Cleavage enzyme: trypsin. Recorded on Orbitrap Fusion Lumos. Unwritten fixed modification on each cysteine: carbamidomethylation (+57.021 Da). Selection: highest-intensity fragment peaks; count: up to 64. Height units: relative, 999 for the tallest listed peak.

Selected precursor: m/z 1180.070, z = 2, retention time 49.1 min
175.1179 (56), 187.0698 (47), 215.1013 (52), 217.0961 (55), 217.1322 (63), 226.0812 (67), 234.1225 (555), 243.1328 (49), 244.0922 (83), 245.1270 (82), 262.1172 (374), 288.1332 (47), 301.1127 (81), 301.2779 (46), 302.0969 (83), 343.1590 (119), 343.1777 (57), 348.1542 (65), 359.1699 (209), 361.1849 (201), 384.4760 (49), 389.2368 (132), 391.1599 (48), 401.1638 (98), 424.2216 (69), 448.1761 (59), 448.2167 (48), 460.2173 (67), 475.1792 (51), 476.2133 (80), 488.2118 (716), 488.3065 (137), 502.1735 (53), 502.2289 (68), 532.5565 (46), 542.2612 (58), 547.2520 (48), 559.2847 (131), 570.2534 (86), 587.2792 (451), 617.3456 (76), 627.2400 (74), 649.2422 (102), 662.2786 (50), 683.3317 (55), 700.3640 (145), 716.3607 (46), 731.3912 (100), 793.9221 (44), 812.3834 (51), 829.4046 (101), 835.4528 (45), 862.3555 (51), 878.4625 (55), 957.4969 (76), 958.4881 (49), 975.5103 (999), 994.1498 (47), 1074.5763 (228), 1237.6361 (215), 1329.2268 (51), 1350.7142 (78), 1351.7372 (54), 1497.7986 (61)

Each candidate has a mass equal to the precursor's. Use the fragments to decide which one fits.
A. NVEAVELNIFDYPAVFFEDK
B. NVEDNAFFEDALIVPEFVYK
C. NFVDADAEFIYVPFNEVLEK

Option C. Tally of matched b and y ions: 1 for A, 1 for B and 16 for C.

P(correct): 0.99
Annotated peaks: 389.2368 [y3]; 488.3065 [y4]; 617.3456 [y5]; 731.3912 [y6]; 878.4625 [y7]; 975.5103 [y8]; 1074.5763 [y9]; 1237.6361 [y10]; 1350.7142 [y11]; 1497.7986 [y12]; 262.1172 [b2]; 361.1849 [b3]; 476.2133 [b4]; 547.2520 [b5]; 662.2786 [b6]; 862.3555 [b8]; 957.4969 [y8-H2O]; 958.4881 [y8-NH3]; 343.1777 [b3-H2O]; 234.1225 [a2]; 448.2167 [a4]; 187.0698 [DA internal]; 215.1013 [VD internal]; 217.1322 [PF-CO internal]; 226.0812 [NE-H2O internal]; 243.1328 [LE internal]; 244.0922 [NE internal]; 245.1270 [PF internal]; 302.0969 [DAD internal]; 343.1590 [NEV internal]; 348.1542 [AEF internal]; 359.1699 [PFN internal]; 391.1599 [FNE internal]; 401.1638 [VDAD internal]; 424.2216 [FIY internal]; 488.2118 [PFNE internal]; 587.2792 [PFNEV internal]; 700.3640 [PFNEVL internal]